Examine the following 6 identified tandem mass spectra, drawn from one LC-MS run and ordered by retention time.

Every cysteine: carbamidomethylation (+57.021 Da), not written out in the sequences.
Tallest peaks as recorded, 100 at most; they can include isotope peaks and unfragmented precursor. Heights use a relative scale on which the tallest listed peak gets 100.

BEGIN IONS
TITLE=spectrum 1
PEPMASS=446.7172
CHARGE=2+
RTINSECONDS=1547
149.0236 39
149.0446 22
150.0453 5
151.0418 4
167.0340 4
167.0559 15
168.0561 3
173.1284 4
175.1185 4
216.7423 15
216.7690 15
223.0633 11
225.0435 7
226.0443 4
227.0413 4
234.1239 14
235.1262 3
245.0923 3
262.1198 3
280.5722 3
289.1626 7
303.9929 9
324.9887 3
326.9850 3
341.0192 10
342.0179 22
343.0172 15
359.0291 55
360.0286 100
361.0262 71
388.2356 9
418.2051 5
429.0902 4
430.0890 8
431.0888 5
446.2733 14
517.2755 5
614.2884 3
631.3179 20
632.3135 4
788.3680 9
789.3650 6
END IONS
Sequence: NFNVENR (prob. 0.90)
Calculated mass: 891.4199 Da; Precursor error: -0.0 ppm; Measured neutral mass: 891.420 Da
Explained peaks:
y1+ 175.1185
y2+ 289.1626
y3+ 418.2051
y4+ 517.2755
y5+ 631.3179
b2+ 262.1198
y5-NH3+ 614.2884
b2-NH3+ 245.0923
a2+ 234.1239
a2+ isotope 235.1262

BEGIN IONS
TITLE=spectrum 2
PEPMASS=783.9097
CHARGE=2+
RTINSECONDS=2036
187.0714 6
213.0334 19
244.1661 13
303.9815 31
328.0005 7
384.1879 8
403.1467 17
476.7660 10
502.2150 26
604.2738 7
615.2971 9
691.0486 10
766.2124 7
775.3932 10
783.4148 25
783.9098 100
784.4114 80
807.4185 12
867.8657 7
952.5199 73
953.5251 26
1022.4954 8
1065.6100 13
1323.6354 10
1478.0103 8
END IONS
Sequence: DTGEVIPQRPETPK (prob. 0.90)
Calculated mass: 1565.8049 Da; Precursor error: -0.1 ppm; Measured neutral mass: 1565.805 Da
Explained peaks:
y2+ 244.1661
y8+ 952.5199
y8++ 476.7660
y9+ 1065.6100
b4+ 403.1467
b5+ 502.2150
b6+ 615.2971
b12+ 1323.6354
precursor-NH3++ 775.3932
precursor++ 783.9098
int(GE) 187.0714
precursor++ isotope 784.4114
y8+ isotope 953.5251

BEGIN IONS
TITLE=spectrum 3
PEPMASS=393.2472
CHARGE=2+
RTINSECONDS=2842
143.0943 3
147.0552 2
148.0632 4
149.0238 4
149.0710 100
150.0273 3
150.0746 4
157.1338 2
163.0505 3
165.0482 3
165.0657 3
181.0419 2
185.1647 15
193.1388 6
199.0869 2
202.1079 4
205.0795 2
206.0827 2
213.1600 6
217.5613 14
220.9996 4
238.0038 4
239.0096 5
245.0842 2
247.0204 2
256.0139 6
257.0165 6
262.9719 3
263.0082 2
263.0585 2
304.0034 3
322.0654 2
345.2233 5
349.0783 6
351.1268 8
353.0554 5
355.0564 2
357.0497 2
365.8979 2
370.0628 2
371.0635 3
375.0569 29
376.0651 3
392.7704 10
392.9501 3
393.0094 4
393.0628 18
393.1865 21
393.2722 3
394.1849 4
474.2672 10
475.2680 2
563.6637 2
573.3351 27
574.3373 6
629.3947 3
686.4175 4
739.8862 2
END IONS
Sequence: VLVELGR (prob. 0.95)
Calculated mass: 784.4807 Da; Precursor error: -1.1 ppm; Measured neutral mass: 784.480 Da
Explained peaks:
y3+ 345.2233
y4+ 474.2672
y5+ 573.3351
y6+ 686.4175
b2+ 213.1600
a2+ 185.1647
y4+ isotope 475.2680
y5+ isotope 574.3373

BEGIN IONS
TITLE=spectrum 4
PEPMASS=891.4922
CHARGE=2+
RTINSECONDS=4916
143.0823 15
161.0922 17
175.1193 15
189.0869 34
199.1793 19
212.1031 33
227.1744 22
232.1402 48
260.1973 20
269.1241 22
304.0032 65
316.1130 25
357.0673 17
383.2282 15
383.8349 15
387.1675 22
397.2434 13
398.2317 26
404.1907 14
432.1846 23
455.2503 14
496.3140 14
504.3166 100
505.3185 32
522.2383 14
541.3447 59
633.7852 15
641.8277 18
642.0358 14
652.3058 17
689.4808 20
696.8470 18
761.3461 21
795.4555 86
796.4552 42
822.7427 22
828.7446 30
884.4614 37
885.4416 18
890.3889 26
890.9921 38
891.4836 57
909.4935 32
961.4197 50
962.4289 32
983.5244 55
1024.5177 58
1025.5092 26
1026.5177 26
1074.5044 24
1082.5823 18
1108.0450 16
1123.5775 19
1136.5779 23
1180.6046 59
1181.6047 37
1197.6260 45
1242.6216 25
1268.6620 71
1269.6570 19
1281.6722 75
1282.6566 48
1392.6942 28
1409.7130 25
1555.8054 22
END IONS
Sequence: LITSVADVVNNDPVIGR (prob. 0.99)
Calculated mass: 1780.9683 Da; Precursor error: +0.9 ppm; Measured neutral mass: 1780.970 Da
Explained peaks:
y1+ 175.1193
y2+ 232.1402
y5+ 541.3447
y8+ 884.4614
y9+ 983.5244
y10+ 1082.5823
y11+ 1197.6260
y12+ 1268.6620
y15+ 1555.8054
b2+ 227.1744
y11-NH3+ 1180.6046
b4-H2O+ 397.2434
b5-H2O+ 496.3140
a2+ 199.1793
y11-NH3+ isotope 1181.6047
y12+ isotope 1269.6570

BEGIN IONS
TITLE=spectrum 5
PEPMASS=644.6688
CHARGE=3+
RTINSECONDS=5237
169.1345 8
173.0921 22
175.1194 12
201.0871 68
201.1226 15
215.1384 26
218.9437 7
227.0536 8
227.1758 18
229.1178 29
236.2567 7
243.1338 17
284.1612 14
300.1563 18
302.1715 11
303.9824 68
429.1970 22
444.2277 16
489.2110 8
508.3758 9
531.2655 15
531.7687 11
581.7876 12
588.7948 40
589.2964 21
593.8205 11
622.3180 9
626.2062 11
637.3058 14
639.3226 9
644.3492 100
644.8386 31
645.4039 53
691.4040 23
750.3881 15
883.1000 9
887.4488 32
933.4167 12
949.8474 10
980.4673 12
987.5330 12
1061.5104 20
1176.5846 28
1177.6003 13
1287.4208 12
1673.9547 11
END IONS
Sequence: AEVEILTPVTFHGMYKP (prob. 0.90)
Calculated mass: 1930.9863 Da; Precursor error: -0.9 ppm; Measured neutral mass: 1930.985 Da
Explained peaks:
y8+ 980.4673
y10+ 1176.5846
y10++ 588.7948
y11++ 639.3226
b2+ 201.0871
b3+ 300.1563
b4+ 429.1970
y9-H2O+ 1061.5104
y9-H2O++ 531.2655
a2+ 173.0921
y9-H2O++ isotope 531.7687
y10++ isotope 589.2964

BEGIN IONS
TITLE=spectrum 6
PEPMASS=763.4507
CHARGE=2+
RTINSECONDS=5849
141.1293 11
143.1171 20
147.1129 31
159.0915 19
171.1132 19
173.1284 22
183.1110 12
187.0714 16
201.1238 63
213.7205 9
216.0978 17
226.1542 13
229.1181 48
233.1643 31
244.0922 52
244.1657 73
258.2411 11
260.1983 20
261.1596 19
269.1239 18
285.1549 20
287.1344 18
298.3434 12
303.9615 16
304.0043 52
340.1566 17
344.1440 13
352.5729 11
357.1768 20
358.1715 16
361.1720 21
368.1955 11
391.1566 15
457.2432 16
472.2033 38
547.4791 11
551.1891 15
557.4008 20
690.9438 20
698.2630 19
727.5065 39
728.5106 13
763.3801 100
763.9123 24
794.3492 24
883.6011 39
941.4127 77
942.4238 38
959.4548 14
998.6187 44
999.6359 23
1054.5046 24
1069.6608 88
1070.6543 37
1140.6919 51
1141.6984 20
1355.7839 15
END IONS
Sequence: VANTAADGVGIIALLK (prob. 0.99)
Calculated mass: 1524.8875 Da; Precursor error: -0.5 ppm; Measured neutral mass: 1524.887 Da
Explained peaks:
y1+ 147.1129
y2+ 260.1983
y5+ 557.4008
y7+ 727.5065
y9+ 883.6011
y10+ 998.6187
y11+ 1069.6608
y12+ 1140.6919
y14+ 1355.7839
b2+ 171.1132
b3+ 285.1549
b5+ 457.2432
b4-H2O+ 368.1955
a2+ 143.1171
int(ADG) 244.0922
int(ANT-H2O) 269.1239
int(ANT) 287.1344
int(ANTA) 358.1715
y7+ isotope 728.5106
y12+ isotope 1141.6984

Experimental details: The origin of the sample is Danio rerio. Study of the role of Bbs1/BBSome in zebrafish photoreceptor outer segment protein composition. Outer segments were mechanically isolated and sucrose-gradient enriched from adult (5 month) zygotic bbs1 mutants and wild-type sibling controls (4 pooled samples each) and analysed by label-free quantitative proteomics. Recorded for this sample: material: photoreceptor outer segments (retina); genotype: wild type sibling; time: adult, 5 months; extract: sucrose gradient enriched outer segments. Cleaved with trypsin. How were the spectra acquired? On Q Exactive HF, using HCD.